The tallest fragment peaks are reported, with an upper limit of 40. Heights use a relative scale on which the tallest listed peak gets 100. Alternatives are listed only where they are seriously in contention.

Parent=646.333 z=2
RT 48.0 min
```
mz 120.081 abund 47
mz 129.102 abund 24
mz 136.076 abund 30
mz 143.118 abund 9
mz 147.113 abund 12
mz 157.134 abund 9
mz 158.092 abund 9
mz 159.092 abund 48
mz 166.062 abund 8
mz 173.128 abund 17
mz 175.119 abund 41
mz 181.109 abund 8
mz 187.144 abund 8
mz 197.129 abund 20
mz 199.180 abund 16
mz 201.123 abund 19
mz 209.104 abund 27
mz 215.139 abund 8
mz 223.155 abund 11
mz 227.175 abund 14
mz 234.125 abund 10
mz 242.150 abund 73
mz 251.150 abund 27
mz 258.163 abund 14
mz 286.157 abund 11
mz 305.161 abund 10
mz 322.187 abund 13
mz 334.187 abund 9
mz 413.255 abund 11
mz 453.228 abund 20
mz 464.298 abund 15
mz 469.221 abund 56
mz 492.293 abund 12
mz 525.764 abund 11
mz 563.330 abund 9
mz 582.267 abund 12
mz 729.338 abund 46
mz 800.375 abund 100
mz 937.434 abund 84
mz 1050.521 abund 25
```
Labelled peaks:
  175.12 y1 +R
  322.19 y2 +F
  453.23 y3 +M
  582.27 y4 +E
  729.34 y5 +F
  800.38 y6 +A
  937.43 y7 +H
  469.22 y7++
  1050.52 y8 +L
  525.76 y8++
  242.15 b3 +GAI
  492.29 b5 +LH
  563.33 b6 +A
  158.09 y1-NH3
  305.16 y2-NH3
  464.30 a5
  181.11 int. HA-CO
  199.18 int. IL-CO
  209.10 int. HA
  223.16 int. LH-CO
  227.18 int. IL
  251.15 int. LH
  120.08 imm(F)
Suggested sequence: GAILHAFEMFR
Posterior probability: 99%
Calculated monoisotopic mass: 1290.6543 Da
Share of listed intensity explained: 72%
Cleavages seen: 8 of 10
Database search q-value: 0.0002
Source protein: Meprin A subunit alpha (Mep1a, P28825)
Residues: 92-102
Measured neutral mass: 1290.651 Da
Stretches of unproven order: G1-I3

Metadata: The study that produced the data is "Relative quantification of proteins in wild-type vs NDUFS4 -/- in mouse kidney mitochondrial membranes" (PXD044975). The biological source of the sample is Mus musculus. Sample conditions: material: kidney mitochondrial membranes; genotype: wild type; health: healthy; time: age 4-5 weeks. Digestion was done with trypsin. Spectra were acquired by HCD fragmentation; the instrument was Q Exactive HF.